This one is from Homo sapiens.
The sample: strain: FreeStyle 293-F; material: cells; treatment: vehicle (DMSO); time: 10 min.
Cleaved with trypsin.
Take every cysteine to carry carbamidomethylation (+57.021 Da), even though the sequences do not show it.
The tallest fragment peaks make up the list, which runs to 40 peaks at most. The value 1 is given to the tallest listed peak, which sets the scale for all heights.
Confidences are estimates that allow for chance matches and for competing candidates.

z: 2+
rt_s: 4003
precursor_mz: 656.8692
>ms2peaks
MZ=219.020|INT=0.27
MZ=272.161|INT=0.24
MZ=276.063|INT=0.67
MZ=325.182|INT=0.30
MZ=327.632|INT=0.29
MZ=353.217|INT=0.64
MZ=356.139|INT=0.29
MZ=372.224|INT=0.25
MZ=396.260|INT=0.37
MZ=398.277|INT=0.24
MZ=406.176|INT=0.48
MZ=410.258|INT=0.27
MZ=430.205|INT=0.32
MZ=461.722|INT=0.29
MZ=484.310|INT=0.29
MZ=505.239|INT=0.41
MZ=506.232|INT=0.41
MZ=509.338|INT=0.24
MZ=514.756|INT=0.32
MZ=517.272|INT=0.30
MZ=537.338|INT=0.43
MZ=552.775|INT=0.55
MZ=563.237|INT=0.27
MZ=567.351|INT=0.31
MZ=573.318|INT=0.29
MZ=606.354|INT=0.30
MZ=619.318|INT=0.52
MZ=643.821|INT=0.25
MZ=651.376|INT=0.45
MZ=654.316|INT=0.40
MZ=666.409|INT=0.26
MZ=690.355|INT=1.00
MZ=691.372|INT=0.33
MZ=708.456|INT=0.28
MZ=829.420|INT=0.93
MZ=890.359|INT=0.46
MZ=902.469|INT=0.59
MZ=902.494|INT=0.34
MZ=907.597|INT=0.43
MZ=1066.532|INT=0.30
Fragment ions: 276.063 y2-NH3, 353.217 b4-H2O, 406.176 y3, 484.310 b5, 505.239 y4, 537.338 int. PVGAVI, 829.420 y8
Likeliest peptide: ISLGLPVGAVINC (leaning)
Measured neutral mass: 1311.724 Da